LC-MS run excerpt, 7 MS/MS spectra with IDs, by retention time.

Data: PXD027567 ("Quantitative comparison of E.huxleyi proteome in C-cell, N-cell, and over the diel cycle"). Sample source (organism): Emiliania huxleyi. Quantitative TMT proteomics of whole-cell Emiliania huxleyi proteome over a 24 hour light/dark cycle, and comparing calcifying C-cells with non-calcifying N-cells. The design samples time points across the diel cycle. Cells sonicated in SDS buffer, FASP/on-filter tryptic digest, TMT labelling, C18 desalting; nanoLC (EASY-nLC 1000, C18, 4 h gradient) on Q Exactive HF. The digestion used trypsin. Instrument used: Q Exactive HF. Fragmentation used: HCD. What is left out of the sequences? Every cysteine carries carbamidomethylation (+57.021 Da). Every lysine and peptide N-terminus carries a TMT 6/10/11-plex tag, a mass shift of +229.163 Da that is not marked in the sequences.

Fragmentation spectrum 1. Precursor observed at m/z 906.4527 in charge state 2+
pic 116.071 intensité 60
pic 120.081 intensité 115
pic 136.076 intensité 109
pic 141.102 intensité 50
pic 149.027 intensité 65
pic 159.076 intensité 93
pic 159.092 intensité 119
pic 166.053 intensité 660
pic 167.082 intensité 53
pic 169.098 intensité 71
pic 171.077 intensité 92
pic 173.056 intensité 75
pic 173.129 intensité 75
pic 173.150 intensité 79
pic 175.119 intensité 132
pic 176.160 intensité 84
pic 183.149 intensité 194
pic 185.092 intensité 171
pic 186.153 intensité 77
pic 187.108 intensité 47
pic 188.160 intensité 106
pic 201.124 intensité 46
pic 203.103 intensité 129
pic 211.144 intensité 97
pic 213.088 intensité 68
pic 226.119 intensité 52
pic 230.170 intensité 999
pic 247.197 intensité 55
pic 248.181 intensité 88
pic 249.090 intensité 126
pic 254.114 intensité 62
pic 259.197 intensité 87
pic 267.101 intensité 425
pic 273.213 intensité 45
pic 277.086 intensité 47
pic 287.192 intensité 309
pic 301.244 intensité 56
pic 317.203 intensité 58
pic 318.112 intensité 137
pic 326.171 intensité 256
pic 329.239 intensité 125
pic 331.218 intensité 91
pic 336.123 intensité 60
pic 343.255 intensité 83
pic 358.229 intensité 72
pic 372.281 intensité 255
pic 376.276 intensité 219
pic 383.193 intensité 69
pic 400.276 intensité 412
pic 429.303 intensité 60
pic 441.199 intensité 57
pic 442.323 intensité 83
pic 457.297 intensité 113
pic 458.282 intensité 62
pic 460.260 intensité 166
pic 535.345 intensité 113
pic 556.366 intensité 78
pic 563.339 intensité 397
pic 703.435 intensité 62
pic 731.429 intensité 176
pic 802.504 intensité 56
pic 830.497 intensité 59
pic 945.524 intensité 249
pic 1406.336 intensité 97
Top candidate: GIYPAVDPLDSTSTM[Oxidation] - almost certain
Monoisotopic mass: 1810.8862 Da
Precursor error: +2.6 ppm
Explained intensity: 57%
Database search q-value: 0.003
Peptide ends: one end was not made by the enzyme
Order not shown by the fragments: P4-A5, P8-S13
Peak labels: 230.170: tag ion, 166.053: y(1), 267.101: y(2), 400.276: b(2), 563.339: b(3), 287.192: b(1), 326.171: internal-DPL, 372.281: a(2), 945.524: b(7), 731.429: b(5), 203.103: y(2)-CH4SO, 249.090: y(2)-H2O, 535.345: a(3), 136.076: immonium Y, 259.197: a(1), 383.193: internal-PAVD, 703.435: a(5), 336.123: y(3)-H2O, 830.497: b(6), 441.199: internal-DPLD, 802.504: a(6)

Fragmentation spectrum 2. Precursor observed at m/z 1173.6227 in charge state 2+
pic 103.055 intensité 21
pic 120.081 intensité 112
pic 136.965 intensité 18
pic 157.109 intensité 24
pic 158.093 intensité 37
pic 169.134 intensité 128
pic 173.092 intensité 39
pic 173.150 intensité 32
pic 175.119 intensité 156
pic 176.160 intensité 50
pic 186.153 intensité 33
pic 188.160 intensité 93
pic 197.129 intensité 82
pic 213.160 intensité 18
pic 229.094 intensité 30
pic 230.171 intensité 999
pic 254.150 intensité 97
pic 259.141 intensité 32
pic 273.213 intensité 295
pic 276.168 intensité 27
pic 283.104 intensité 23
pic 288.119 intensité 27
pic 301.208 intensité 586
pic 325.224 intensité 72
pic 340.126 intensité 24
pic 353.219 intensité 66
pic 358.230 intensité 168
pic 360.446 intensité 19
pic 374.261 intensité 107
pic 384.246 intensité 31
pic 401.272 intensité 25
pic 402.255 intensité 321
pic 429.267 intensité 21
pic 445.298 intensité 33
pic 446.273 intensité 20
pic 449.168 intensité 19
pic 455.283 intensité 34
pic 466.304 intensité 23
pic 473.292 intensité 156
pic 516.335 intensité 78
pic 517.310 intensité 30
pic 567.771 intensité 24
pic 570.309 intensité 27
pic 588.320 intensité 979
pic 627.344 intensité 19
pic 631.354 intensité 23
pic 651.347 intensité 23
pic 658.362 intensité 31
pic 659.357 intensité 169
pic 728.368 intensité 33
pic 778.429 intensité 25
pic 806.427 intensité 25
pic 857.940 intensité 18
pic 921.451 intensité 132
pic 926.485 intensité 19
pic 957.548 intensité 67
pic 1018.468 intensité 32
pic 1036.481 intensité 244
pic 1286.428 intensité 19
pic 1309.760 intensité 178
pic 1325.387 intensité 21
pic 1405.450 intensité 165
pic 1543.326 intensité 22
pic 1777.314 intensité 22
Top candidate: ATADAFDDPVGVLVNNAGITR via the M+1 peak - almost certain
Monoisotopic mass: 2344.2226 Da
Explained intensity: 84%
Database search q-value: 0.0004
Order not shown by the fragments: P9-V12, L13-N15, G18-I19
Peak labels: 230.171: tag ion, 588.320: b(4), 301.208: b(1), 402.255: b(2), 273.213: a(1), 1036.481: b(8), 1309.760: y(13), 659.357: b(5), 473.292: b(3), 175.119: y(1), 921.451: b(7), 169.134: internal-PV-CO, 120.081: immonium F, 374.261: a(2), 254.150: internal-PVG, 197.129: internal-PV, 957.548: y(9), 353.219: internal-PVGV, 173.092: internal-TA, 158.093: y(1)-NH3, 455.283: b(3)-H2O, 728.368: y(7)-NH3, 445.298: a(3), 1018.468: b(8)-H2O, 259.141: y(2)-NH3, 384.246: b(2)-H2O, 517.310: y(5), 229.094: internal-NN, 288.119: internal-TAD, 276.168: y(2), 570.309: b(4)-H2O, 806.427: b(6), 778.429: a(6), 157.109: y(1)-H2O, 631.354: y(6), 466.304: internal-PVGVL, 446.273: y(4), 449.168: internal-DAFD, 213.160: internal-VL

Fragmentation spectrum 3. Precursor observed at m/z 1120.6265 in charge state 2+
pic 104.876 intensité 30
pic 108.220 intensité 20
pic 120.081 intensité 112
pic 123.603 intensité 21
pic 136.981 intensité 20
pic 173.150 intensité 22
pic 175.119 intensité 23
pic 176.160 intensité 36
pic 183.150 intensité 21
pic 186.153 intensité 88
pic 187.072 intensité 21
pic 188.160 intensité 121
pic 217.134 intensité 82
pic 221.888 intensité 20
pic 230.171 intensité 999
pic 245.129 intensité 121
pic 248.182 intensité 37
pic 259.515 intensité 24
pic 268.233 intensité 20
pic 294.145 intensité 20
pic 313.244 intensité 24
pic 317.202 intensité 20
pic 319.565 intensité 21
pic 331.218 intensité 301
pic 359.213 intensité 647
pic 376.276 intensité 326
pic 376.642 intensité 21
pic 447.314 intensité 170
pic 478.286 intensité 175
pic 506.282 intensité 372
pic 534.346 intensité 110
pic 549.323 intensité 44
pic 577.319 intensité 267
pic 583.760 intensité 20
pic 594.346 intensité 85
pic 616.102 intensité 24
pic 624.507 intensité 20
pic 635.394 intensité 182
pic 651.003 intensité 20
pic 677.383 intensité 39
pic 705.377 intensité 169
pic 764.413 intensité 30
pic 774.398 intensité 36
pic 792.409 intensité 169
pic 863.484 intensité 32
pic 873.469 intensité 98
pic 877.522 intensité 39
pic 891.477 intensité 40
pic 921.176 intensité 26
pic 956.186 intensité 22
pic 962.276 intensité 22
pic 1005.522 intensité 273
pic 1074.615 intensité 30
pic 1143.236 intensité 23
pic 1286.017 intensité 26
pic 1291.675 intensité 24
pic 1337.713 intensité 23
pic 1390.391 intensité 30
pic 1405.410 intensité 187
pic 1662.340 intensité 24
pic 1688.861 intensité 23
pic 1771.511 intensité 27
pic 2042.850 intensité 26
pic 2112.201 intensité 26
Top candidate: EFAQSVNIPFLETSAK via the M+1 peak - almost certain
Monoisotopic mass: 2238.2302 Da
Explained intensity: 79%
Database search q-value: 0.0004
Order not shown by the fragments: I8-F10, L11-E12
Peak labels: 230.171: tag ion, 359.213: b(1), 506.282: b(2), 376.276: y(1), 331.218: a(1), 1005.522: b(7), 577.319: b(3), 635.394: y(4), 478.286: a(2), 447.314: y(2), 705.377: b(4), 792.409: b(5), 245.129: internal-PF, 120.081: immonium F, 534.346: y(3), 873.469: b(6)-H2O, 217.134: internal-PF-CO, 549.323: a(3), 891.477: b(6), 877.522: y(6), 677.383: a(4), 774.398: b(5)-H2O, 863.484: a(6), 764.413: a(5), 1688.861: b(13)-NH3

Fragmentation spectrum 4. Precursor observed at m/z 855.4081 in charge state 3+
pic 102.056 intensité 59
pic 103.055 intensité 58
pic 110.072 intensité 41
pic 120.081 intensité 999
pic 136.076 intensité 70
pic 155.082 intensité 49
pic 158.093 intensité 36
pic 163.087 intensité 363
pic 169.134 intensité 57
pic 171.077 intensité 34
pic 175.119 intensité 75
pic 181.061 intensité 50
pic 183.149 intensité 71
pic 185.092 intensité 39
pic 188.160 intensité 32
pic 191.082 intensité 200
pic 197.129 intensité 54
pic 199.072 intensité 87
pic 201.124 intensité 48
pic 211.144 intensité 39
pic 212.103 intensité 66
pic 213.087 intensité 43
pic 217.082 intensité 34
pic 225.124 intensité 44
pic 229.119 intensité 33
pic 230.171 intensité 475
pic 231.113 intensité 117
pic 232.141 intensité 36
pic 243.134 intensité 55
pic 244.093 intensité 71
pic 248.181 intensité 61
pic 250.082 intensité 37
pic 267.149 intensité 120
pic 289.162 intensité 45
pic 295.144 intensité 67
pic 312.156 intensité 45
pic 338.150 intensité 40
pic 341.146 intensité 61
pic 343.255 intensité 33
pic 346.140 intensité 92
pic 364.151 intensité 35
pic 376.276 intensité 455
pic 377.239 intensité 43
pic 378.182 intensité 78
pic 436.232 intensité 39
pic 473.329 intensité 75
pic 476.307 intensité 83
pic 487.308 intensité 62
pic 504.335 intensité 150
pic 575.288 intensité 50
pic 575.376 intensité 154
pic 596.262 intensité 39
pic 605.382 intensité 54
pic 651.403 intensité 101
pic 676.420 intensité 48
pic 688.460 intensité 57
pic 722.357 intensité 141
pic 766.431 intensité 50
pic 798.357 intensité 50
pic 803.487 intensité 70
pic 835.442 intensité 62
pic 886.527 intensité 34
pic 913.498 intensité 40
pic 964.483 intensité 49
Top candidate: DETFLESCGVADLVTTCFGGR via the M+1 peak - highly likely
Monoisotopic mass: 2562.1933 Da
Explained intensity: 36%
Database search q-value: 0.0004
Order not shown by the fragments: D1-T3, S7-V14
Peak labels: 120.081: immonium F, 230.171: tag ion, 722.357: b(4), 175.119: y(1), 835.442: b(5), 102.056: immonium E, 798.357: y(7), 575.288: b(3), 964.483: b(6), 289.162: y(3), 596.262: y(5), 436.232: y(4), 232.141: y(2), 158.093: y(1)-NH3

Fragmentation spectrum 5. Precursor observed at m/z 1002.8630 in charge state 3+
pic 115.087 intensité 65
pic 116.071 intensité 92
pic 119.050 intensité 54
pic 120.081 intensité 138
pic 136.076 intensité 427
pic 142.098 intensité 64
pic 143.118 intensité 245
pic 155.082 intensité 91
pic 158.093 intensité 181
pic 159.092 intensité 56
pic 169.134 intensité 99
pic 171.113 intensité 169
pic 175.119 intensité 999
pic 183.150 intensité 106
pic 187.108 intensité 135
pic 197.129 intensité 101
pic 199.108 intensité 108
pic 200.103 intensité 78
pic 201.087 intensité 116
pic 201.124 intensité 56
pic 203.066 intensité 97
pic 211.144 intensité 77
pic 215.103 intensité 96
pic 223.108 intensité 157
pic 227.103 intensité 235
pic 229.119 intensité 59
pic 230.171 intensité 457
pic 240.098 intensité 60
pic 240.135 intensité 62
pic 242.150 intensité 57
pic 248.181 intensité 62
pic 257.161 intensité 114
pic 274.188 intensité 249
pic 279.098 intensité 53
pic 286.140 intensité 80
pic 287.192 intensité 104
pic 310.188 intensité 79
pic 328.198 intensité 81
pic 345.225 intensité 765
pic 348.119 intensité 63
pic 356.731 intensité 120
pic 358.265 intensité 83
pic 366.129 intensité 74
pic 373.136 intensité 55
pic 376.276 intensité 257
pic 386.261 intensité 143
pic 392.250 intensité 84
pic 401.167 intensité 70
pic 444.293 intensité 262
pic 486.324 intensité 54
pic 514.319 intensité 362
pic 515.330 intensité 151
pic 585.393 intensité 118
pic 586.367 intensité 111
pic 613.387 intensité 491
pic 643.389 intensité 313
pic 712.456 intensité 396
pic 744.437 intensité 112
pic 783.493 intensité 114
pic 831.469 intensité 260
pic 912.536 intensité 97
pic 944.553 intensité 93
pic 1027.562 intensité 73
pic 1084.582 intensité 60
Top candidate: GVQVVAEDGLDSYDVVDALSTGAAVAVR via the M+1 peak - almost certain
Monoisotopic mass: 3004.5556 Da
Explained intensity: 79%
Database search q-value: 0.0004
Order not shown by the fragments: L10-A18
Peak labels: 175.119: y(1), 345.225: y(3), 613.387: b(4), 230.171: tag ion, 136.076: immonium Y, 712.456: b(5), 514.319: b(3), 643.389: y(7), 444.293: y(4), 831.469: y(9), 274.188: y(2), 143.118: internal-VA-CO, 158.093: y(1)-NH3, 171.113: internal-VA, 515.330: y(5), 386.261: b(2), 187.108: internal-DV-CO, 585.393: a(4), 201.087: internal-AE, 257.161: y(2)-NH3, 783.493: b(6), 744.437: y(8), 586.367: y(6), 287.192: b(1), 912.536: b(7), 203.066: internal-DS, 215.103: internal-DV, 944.553: y(10), 358.265: a(2), 328.198: y(3)-NH3, 286.140: internal-DGL, 200.103: internal-GAA, 366.129: internal-DSY, 1027.562: b(8), 401.167: internal-DGLD, 348.119: internal-DSY-H2O, 1084.582: b(9), 229.119: internal-LD, 242.150: internal-AAV, 201.124: internal-LS, 373.136: internal-AEDG, 486.324: a(3), 279.098: internal-YD

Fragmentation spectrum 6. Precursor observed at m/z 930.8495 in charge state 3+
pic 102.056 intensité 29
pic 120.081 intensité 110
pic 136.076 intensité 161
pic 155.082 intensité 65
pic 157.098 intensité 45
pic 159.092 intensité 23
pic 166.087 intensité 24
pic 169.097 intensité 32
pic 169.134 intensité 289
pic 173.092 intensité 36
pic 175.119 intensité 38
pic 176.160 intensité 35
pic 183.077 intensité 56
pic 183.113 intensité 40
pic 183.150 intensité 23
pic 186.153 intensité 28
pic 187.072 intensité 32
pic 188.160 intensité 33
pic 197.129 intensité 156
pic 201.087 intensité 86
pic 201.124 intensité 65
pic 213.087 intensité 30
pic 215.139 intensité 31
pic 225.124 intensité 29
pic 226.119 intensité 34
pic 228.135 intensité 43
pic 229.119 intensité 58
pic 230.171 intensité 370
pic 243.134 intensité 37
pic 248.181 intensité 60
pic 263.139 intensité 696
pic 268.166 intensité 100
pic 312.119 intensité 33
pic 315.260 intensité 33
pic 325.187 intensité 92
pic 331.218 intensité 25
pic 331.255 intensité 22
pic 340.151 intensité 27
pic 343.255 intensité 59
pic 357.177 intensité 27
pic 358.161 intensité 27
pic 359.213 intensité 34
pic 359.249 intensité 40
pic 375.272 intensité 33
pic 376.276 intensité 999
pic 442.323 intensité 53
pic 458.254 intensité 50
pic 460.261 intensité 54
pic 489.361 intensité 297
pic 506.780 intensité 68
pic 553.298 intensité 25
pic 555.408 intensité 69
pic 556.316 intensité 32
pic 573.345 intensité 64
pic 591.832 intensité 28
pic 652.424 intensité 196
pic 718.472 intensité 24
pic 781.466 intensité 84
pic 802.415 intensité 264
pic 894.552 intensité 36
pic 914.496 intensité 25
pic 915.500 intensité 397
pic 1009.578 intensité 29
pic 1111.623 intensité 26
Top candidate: ETIGGDLPVAGVEAELDIEYIK via the M+1 peak - almost certain
Monoisotopic mass: 2788.5152 Da
Explained intensity: 70%
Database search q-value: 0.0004
Order not shown by the fragments: G4-D6, P8-V9, A10-L16
Peak labels: 376.276: y(1), 915.500: b(7), 230.171: tag ion, 489.361: y(2), 169.134: internal-PV-CO, 802.415: b(6), 652.424: y(3), 136.076: immonium Y, 197.129: internal-PV, 268.166: internal-PVA, 325.187: internal-PVAG, 201.087: internal-EA, 781.466: y(4), 201.124: internal-DL-CO, 573.345: b(3), 229.119: internal-DL, 183.077: internal-EA-H2O, 460.261: b(2), 157.098: internal-GV, 228.135: internal-IGG, 359.249: y(1)-NH3, 243.134: internal-EL, 894.552: y(5), 173.092: internal-EA-CO, 359.213: b(1), 215.139: internal-TI, 225.124: internal-EL-H2O, 1009.578: y(6), 102.056: immonium E, 340.151: internal-ELD-H2O, 357.177: internal-AGVE, 358.161: internal-ELD, 1111.623: b(9), 553.298: internal-PVAGVE, 331.218: a(1)

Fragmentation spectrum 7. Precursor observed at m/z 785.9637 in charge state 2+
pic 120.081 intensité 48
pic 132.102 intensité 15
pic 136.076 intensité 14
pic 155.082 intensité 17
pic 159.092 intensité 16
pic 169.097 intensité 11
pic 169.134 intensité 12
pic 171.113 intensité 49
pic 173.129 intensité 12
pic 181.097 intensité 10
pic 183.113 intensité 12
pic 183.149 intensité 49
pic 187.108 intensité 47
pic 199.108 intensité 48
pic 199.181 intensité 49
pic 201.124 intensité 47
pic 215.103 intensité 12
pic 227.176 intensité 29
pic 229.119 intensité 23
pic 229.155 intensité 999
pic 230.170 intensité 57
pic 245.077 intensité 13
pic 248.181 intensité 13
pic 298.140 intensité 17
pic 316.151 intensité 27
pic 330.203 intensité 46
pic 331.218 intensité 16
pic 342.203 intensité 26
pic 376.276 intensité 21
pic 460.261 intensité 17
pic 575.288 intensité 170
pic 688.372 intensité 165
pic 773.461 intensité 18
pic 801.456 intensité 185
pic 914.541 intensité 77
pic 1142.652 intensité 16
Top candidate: TEDLLLLDVTPL - almost certain
Monoisotopic mass: 1569.9068 Da
Precursor error: +3.8 ppm
Explained intensity: 92%
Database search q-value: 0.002
Peptide ends: one end was not made by the enzyme
Order not shown by the fragments: L7-D8
Peak labels: 229.155: y(2), 801.456: b(5), 575.288: b(3), 688.372: b(4), 914.541: b(6), 230.170: tag ion, 199.181: internal-LL-CO, 171.113: internal-TP-CO, 199.108: internal-TP, 201.124: internal-VT, 187.108: internal-DV-CO, 330.203: y(3), 227.176: internal-LL, 316.151: internal-DVT, 342.203: internal-DLL, 229.119: internal-DL, 773.461: a(5), 298.140: internal-DVT-H2O, 460.261: b(2), 331.218: b(1), 1142.652: b(8), 132.102: y(1), 245.077: internal-ED, 183.113: internal-VT-H2O, 215.103: internal-DV, 173.129: internal-VT-CO, 181.097: internal-TP-H2O